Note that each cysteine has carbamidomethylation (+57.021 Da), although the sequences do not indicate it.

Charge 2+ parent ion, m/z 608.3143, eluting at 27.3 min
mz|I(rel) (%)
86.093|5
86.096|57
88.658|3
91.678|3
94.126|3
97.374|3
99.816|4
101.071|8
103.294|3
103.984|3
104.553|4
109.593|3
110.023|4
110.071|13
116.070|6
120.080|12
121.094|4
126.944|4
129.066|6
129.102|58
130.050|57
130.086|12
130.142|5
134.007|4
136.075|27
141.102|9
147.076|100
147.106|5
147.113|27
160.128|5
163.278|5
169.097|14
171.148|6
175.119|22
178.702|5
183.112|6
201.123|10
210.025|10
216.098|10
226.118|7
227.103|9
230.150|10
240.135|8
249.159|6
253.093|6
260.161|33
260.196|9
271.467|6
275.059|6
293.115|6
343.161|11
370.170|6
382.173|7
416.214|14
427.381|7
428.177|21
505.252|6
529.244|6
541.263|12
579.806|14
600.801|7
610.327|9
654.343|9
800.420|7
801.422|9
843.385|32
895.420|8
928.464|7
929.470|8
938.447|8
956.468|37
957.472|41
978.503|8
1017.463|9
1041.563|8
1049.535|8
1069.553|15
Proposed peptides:
1. TKGEPGTGDIIQ (confident)
PTMs: none
Chemical formula: C51H86N14O20
Theoretical neutral mass: 1214.6143 Da
Precursor mass error: -0.2 ppm
Share of listed intensity explained: 48%
Protein: Pyridoxal 5'-phosphate synthase subunit PdxS (pdxS, A0A0S3UJQ7)
Location: 147-158
Species: Prevotella intermedia
Measured neutral mass: 1214.614 Da
Termini: one end was not made by the enzyme
Labelled peaks: 86.096 (Imm-L/I), 101.071 (Imm-Q), 129.066 (y1-H2O+), 130.050 (y1-NH3+), 147.076 (y1+), 216.098 (internal GTG), 230.150 (b2+), 260.161 (y2+), 416.214 (b4+), 428.177 (internal PGTGD), 541.263 (internal PGTGDI), 800.420 (y8+), 843.385 (b9+), 956.468 (b10+), 957.472 (b10+ isotope), 1041.563 (a11+), 1069.553 (b11+)

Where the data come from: The sample originates from Prevotella intermedia ATCC 25611 = DSM 20706. The sample: strain: ATCC 25611; medium: brain-heart infusion and tryptic soy broth with hemin, vitamin K and cysteine; time: 24 h growth. Digestion enzyme: trypsin. Instrument used: Orbitrap Fusion Lumos.